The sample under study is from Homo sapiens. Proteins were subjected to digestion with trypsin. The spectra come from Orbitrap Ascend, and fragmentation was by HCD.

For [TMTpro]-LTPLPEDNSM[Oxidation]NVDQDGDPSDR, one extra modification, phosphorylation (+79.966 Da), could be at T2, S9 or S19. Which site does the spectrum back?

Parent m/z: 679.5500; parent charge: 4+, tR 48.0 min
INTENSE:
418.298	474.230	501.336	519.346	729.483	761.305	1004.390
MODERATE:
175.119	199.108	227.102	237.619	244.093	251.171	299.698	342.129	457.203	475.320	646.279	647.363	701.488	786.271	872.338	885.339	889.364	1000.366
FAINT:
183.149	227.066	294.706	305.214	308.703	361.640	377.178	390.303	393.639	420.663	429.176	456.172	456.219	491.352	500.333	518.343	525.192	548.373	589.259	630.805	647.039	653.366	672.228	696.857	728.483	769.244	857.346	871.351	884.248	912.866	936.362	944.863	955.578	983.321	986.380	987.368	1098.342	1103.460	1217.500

Result: site S9, [TMTpro]-LTPLPEDNS[Phospho]M[Oxidation]NVDQDGDPSDR. A fit to b2 at 519.346, b4 at 729.483 and b6 at 955.578 is obtained with S9 and not with T2. Localization to S9 is in line with y4 at 474.230, y7 at 761.305 and y9 at 1004.390; localization to S19 is not.

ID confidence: 99%
Fragment annotation: y4 (474.230) | b2 (519.346) | b4 (729.483) | b2-H2O (501.336) | y9 (1004.390) | b1 (418.298) | y7 (761.305) | y6 (646.279) | y1 (175.119) | a4 (701.488) | y8 (889.364) | y8-NH3 (872.338) | y4(2+) (237.619) | y4-NH3 (457.203) | int(PED) (342.129) | int(PE) (227.102) | int(DQ) (244.093) | int(TP) (199.108) | int(PEDN) (456.172) | whole tag (305.214) | y17-H3PO4(2+) (944.863) | y3 (377.178) | a1 (390.303) | y4-H2O (456.219) | y5 (589.259) | y9-H2O (986.380) | y10 (1103.460) | b6 (955.578) | y9-NH3 (987.368) | y8-H2O (871.351) | y11 (1217.500) | a2 (491.352)